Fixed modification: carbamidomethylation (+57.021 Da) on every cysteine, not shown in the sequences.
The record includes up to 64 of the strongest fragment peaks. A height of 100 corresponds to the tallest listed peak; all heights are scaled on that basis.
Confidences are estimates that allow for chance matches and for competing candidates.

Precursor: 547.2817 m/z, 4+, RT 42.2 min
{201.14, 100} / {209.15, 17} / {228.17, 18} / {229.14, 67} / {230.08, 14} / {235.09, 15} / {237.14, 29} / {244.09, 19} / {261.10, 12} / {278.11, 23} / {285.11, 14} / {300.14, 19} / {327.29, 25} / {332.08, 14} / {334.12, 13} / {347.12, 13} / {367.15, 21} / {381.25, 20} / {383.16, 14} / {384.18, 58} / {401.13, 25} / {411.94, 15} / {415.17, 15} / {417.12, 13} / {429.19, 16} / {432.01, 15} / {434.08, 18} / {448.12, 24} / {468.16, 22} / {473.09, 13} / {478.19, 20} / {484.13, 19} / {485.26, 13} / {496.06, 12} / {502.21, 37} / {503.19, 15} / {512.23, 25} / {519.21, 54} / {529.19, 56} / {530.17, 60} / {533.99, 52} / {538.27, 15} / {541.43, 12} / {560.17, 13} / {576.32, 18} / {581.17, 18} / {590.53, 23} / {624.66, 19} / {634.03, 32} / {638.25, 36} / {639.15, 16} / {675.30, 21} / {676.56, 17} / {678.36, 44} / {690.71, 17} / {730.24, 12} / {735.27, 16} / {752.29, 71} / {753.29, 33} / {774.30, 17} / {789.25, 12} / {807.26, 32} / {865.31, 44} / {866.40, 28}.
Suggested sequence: HVLCEKPMAISLEEASIMK
How sure: near certain, 99%
Alternatives: none close
Formula: C94H160N24O29S3 | Calculated monoisotopic mass: 2185.0945 Da | Error: +1.5 ppm | Matched intensity: 22% | Cleavages seen: 10 of 18 | Protein match: Glucose-6-phosphate 3-dehydrogenase (ntdC, O07564) | Position in protein: 86-104 | Measured neutral mass: 2185.098 Da | Order not fixed by the main ion series: H1-V2, L3-E5, P7-A9, E14-A15, S16-I17, M18-K19
Peak labels: 209.15 a2, 237.14 b2, 261.10 y2-NH3, 278.11 y2, 384.18 b6^2, 478.19 y4, 533.99 b9^2, 590.53 b10^2, 634.03 b11^2, 678.36 y6, 774.30 y14^2, 807.26 y7

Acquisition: Sample species: Bacillus subtilis subsp. subtilis NCIB 3610 = ATCC 6051 = DSM 10. Experimental condition: strain: NCIB 3610; material: pellicle biofilm cells; time: 28 h. Protease: trypsin. Spectra were acquired by HCD fragmentation. MS2 resolution: low (0.5 m/z tolerance).